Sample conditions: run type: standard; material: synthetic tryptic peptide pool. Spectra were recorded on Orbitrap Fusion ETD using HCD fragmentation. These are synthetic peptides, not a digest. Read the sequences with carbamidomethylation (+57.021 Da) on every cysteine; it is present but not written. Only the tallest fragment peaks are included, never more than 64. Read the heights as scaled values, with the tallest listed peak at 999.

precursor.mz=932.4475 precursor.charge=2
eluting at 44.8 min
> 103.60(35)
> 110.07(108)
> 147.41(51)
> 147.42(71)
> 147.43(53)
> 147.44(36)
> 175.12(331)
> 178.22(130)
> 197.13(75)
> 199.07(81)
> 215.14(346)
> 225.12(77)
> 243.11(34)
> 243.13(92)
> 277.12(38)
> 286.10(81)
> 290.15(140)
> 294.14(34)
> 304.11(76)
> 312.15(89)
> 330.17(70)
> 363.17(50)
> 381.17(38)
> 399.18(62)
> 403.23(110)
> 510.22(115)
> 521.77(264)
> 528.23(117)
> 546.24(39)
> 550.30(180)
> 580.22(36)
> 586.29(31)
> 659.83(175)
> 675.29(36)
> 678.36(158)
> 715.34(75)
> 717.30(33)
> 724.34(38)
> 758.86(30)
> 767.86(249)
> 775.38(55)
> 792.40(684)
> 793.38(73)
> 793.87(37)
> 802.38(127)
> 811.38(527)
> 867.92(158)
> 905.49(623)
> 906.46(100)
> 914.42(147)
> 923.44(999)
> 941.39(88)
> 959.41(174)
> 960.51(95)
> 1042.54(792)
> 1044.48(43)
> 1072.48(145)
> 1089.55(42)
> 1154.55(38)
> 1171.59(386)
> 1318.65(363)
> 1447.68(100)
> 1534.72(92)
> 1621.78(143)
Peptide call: ELSSEFEHLNQFLDR (high, 99%)
PTMs: none
Monoisotopic mass: 1862.8799 Da
Error: +0.3 ppm
Cleavages seen: 14 of 14
Precursor neutral mass: 1862.880 Da
Specificity: one end was not made by the enzyme
Order taken from the database: none
Peak annotations: precursor-H2O++ = 923.44 | y8 = 1042.54 | y6 = 792.40 | y7 = 905.49 | y13++ = 811.38 | y9 = 1171.59 | y10 = 1318.65 | a2 = 215.14 | y1 = 175.12 | y8++ = 521.77 | y12++ = 767.86 | y4 = 550.30 | y10++ = 659.83 | b8 = 959.41 | y5 = 678.36 | y14++ = 867.92 | b9 = 1072.48 | y13 = 1621.78 | y2 = 290.15 | y13-H2O++ = 802.38 | b5-H2O = 528.23 | y3 = 403.23 | imm. H = 110.07 | y11 = 1447.68 | y12 = 1534.72 | b2 = 243.13 | b3-H2O = 312.15 | b8-H2O = 941.39 | internal-SSE-H2O = 286.10 | b2-H2O = 225.12 | internal-SSE = 304.11 | y11-H2O++ = 715.34 | b3 = 330.17 | b4-H2O = 399.18 | y6-NH3 = 775.38 | b5 = 546.24 | y9-NH3 = 1154.55 | internal-EF = 277.12 | y11++ = 724.34 | b6-H2O = 675.29 | internal-NQ = 243.11 | y9++ = 586.29 | y12-H2O++ = 758.86